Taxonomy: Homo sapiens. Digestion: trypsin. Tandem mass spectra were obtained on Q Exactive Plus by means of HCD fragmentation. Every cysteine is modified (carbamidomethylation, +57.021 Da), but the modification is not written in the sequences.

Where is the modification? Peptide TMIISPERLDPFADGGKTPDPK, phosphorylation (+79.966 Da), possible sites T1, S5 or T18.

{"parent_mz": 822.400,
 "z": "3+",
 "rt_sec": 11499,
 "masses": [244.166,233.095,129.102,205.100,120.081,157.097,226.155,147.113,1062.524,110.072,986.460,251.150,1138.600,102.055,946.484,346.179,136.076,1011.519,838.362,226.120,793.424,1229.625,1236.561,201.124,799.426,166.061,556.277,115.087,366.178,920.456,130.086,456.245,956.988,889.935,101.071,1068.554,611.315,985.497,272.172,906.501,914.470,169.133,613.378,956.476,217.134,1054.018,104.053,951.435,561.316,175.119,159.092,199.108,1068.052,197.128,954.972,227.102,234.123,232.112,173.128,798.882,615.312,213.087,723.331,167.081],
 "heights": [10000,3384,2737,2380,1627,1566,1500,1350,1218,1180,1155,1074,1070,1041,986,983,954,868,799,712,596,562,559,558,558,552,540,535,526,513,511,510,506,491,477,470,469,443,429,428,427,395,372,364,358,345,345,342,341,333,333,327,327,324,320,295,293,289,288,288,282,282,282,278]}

b2 at 233.095 and b3 at 346.179 can be matched with the modification on S5, but not with it on T1. The evidence from y8 at 799.426, y12 at 1229.625 and b10 at 1236.561 fits S5 and not T18. The modified site is S5, giving TMIIS[+79.9663]PERLDPFADGGKTPDPK.

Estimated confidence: 99%
Marked peaks: 147.113 = y1 | 244.166 = y2 | 456.245 = y4 | 799.426 = y8 | 914.470 = y9 | 985.497 = y10 | 1229.625 = y12 | 615.312 = y12^2 | 920.456 = y17^2 | 233.095 = b2 | 346.179 = b3 | 1236.561 = b10 | 129.102 = y1-H2O | 130.086 = y1-NH3 | 226.155 = y2-H2O | 954.972 = y18-H3PO4^2 | 1011.519 = y19-H3PO4^2 | 1068.052 = y20-H3PO4^2 | 1138.600 = b10-H3PO4 | 956.476 = b18-H3PO4^2 | 1062.524 = b20-H3PO4^2 | 205.100 = a2 | 199.108 = internal TP | 213.087 = internal DP | 227.102 = internal PE | 611.315 = internal PERLD | 102.055 = imm E | 104.053 = imm M | 120.081 = imm F | 1068.554 = y20-H3PO4^2 M+1